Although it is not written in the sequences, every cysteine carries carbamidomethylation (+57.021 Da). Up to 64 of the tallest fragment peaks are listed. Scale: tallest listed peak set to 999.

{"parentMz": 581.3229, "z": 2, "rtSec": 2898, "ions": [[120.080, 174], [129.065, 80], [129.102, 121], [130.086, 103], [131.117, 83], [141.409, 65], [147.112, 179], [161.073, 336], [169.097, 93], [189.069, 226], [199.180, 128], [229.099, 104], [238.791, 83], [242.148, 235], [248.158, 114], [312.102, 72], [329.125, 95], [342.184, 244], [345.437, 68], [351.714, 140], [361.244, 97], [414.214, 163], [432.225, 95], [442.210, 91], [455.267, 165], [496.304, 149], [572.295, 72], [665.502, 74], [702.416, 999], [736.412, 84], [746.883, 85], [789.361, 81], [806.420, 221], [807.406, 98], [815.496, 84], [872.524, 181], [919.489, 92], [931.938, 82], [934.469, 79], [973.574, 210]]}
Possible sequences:
1. GMTGLPMIITK (99%)
Molecular formula: C51H92N12O14S2 | Matched intensity: 59% | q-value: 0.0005 | Precursor neutral mass: 1160.631 Da
Annotated peaks: y1-H2O 129.102 | y1-NH3 130.086 | y1 147.112 | a2 161.073 | b2 189.069 | internal PM 229.099 | y2 248.158 | b4-H2O 329.125 | internal LPM 342.184 | y6++ 351.714 | y3 361.244 | b5-H2O 442.210 | internal LPMI 455.267 | y6 702.416 | y7 815.496 | y8 872.524 | y9 973.574

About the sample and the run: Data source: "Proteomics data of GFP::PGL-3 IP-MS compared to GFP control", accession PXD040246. In terms of species, the sample is from Caenorhabditis elegans. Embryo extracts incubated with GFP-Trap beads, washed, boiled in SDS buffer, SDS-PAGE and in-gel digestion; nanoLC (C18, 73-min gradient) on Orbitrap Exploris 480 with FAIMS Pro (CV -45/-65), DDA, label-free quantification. Sample details: material: embryos; treatment: heat stress (26 °C); extract: GFP-Trap immunoprecipitation. Peptides were generated by digestion with trypsin. The mass spectrometer used was Orbitrap Exploris 480, with HCD as the fragmentation method.